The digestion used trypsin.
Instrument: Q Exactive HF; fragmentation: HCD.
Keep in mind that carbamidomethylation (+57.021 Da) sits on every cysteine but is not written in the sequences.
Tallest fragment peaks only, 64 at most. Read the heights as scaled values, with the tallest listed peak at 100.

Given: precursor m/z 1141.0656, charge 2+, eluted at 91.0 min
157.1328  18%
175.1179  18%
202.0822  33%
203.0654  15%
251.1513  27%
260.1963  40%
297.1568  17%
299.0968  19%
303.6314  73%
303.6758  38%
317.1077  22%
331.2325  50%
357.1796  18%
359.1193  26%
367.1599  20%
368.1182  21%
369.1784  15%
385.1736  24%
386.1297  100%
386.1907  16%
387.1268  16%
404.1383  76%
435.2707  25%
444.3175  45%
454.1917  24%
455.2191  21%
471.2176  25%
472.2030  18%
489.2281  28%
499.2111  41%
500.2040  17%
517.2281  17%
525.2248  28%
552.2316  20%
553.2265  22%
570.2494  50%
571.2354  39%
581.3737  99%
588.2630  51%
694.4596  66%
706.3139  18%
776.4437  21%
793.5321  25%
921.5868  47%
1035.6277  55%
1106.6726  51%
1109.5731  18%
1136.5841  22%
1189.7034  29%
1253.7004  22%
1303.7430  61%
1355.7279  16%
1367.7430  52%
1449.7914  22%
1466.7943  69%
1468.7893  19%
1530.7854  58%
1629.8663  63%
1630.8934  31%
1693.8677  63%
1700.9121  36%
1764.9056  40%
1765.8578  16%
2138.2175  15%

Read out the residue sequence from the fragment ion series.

Precursor (2+) at m/z 1141.0656: neutral mass 2280.117 Da.

y series, C-terminal end first, starting from the mass of water plus a proton (19.018):
y2 260.1963: +241.1785 = a gap that could be K + L/I
y3 331.2325: +71.0362 = A
y4 444.3175: +113.0850 = L/I
y5 581.3737: +137.0562 = H
y6 694.4596: +113.0859 = L/I
y7 793.5321: +99.0725 = V
y? 921.5868: +128.0547 = a gap that could be Q, or A + G
y? 1035.6277: +114.0409 = N
y? 1106.6726: +71.0449 = A
y? 1253.7004: +147.0278 = M(+15.99)
y? 1367.7430: +114.0426 = N
y? 1693.8677: +326.1247 = maybe Y + Y
y? 1764.9056: +71.0379 = A
The whole peptide (MH+) lies 516.22 above the last y ion, matching an unread stretch

b series read N-terminus first; origin at a proton (1.007):
b2 203.0654: +202.0581 = a gap that could be A + M, or D + S
b3 317.1077: +114.0423 = N
b4 404.1383: +87.0306 = S
b5 517.2281: +113.0898 = L/I
b6 588.2630: +71.0349 = A

Combined: [202.0581]NSLA[326.1247]NM(ox)AN[128.0547]VLHLA[241.1785]. These steps give only the mass of each gap. Read L as L or I.

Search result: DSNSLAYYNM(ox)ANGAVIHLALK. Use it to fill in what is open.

202.0581 = DS (calculated 202.059)
326.1247 = YY (calculated 326.127)
128.0547 = GA (calculated 128.059)
241.1785 = LK (calculated 241.179)
The whole peptide comes to 2280.121 Da, against 2280.117 measured.

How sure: 99%
Ion assignments: 386.1297 b4-18; 581.3737 y5; 404.1383 b4; 694.4596 y6; 1629.8663 y15-64; 1693.8677 y15; 1303.7430 y13-64; 1035.6277 y10; 1367.7430 y13; 588.2630 b6; 1106.6726 y11; 570.2494 b6-18; 331.2325 y3; 921.5868 y9; 444.3175 y4; 499.2111 b5-18; 260.1963 y2; 1764.9056 y16; 571.2354 b6-17; 1700.9121 y16-64; 202.0822 internal SN; 1189.7034 y12-64; 489.2281 a5; 251.1513 internal IH; 793.5321 y7; 435.2707 internal IHLA; 317.1077 b3; 1253.7004 y12; 299.0968 b3-18; 517.2281 b5; 500.2040 b5-17; 203.0654 b2